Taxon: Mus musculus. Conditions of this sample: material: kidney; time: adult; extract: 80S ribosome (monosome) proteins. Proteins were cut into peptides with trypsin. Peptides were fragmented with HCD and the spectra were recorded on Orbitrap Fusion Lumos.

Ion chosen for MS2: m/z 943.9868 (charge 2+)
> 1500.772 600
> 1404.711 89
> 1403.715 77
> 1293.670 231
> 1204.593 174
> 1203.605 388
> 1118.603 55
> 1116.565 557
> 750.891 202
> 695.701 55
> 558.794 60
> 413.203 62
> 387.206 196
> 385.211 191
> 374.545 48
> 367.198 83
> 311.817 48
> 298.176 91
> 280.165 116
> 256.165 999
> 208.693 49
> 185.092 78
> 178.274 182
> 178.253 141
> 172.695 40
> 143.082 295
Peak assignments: b1 (143.082) | PS internal (185.092) | b2 (256.165) | PSL-18 internal (280.165) | PSL internal (298.176) | PSLS internal (385.211) | b3 (387.206) | y10^2 (558.794) | y14^2 (750.891) | y10 (1116.565) | y11 (1203.605) | y13 (1403.715) | y13+i (1404.711) | y14 (1500.772)
Match: [+43.0058]-VLMPSLSPTMEQGNIVK (40%)
Measured neutral mass: 1885.959 Da